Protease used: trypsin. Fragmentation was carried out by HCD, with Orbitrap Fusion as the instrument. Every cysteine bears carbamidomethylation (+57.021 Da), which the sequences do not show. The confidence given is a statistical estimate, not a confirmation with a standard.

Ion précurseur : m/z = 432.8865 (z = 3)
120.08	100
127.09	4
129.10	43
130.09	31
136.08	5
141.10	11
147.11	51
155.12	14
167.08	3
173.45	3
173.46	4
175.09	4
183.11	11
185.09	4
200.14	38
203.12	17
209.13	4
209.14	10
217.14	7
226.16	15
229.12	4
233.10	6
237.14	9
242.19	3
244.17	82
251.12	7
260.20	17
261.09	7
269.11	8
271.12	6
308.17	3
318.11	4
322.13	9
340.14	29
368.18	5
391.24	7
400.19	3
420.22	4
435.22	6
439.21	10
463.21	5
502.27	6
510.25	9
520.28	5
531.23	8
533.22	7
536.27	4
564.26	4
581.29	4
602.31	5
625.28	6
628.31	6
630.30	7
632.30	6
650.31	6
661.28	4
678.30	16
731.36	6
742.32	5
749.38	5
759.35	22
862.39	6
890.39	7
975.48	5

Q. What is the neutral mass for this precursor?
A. 1295.638 Da, which is the difference m/z − 1.00728 multiplied by 3.

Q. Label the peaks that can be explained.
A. {"F immonium": 120.08, "y1": 147.11, "y1-H2O": 129.10, "y1-NH3": 130.09, "y2": 260.20, "b5": 678.30, "internal-MREN": 531.23, "a2": 251.12, "y3": 391.24, "a5": 650.31, "y4-H2O": 502.27, "b3": 435.22, "y4": 520.28, "b4": 564.26, "a4": 536.27, "b5-NH3": 661.28, "y2-H2O": 242.19, "internal-REN": 400.19}

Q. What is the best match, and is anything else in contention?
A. FMRENVEMLK, probability 0.99

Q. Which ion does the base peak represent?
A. m/z 120.08, ion F immonium, the immonium ion of phenylalanine.

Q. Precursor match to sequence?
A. The m/z calculates to 432.8861, so the error is +0.8 ppm.